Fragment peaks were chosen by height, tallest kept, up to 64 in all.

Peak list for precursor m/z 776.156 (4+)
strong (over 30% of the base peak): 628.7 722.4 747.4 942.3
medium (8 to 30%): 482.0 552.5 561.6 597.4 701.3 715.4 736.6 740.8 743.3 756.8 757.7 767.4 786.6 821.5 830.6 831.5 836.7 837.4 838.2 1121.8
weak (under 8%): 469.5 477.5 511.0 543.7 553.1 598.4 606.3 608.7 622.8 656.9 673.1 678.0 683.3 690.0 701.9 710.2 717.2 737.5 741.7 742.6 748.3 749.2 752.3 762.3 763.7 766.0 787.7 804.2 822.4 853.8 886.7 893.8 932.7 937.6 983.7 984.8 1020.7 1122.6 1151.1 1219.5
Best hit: (tmt)-HTEPNETT(ph)PLTEPEK(tmt)GPVETK(tmt) (confidence 0.75); or (tmt)-HTEPNET(ph)TPLTEPEK(tmt)GPVETK(tmt) (confidence 0.20)
Neutral mass: 3100.595 Da
What each peak is for the first candidate: 606.3 (y3 +ETK(tmt)), 786.6 (y10(2+)), 837.4 (y11(2+) +T), 942.3 (y13(2+) +PL), 628.7 (y13(3+)), 597.4 (b3 +(tmt)-HTE), 937.6 (b6 +PNE), 1219.5 (b8 +TT(ph)), 715.4 (b10(2+) +PL), 766.0 (b11(2+) +T), 830.6 (b12(2+) +E), 983.7 (y14-98(2+)), 561.6 (b8-98(2+)), 756.8 (b11-18(2+)), 821.5 (b12-18(2+)), 767.4 (b16(3+) or b17-98(3+)), 598.4 (b3+i)

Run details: Taxonomy: Mus musculus. Recorded for this sample: material: striatum; treatment: L-DOPA; extract: phosphopeptide enrichment (Fe-NTA). Protease used: trypsin. Tandem mass spectra were obtained on Orbitrap Fusion by means of CID fragmentation. Fragment m/z values are accurate only to about 0.5.